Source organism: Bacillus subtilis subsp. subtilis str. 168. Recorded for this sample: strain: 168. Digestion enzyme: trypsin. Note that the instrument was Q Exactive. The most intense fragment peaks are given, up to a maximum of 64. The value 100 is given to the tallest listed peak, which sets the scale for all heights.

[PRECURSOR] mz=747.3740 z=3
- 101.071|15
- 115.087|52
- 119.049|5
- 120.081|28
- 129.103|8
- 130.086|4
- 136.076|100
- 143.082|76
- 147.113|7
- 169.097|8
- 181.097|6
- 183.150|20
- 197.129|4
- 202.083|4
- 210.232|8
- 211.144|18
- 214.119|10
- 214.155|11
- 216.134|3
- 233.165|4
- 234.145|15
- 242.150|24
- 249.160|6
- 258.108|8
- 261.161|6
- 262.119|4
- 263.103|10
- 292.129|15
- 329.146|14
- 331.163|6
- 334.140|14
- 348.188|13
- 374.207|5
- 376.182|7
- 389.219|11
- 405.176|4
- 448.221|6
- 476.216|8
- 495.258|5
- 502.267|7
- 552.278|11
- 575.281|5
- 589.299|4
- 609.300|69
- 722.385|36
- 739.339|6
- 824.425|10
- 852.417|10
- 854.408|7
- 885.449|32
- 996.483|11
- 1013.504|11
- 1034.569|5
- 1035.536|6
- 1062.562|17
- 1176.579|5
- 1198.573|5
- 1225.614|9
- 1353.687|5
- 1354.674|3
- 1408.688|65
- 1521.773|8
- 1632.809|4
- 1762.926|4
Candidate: no peptide assigned
Measured neutral mass: 2239.100 Da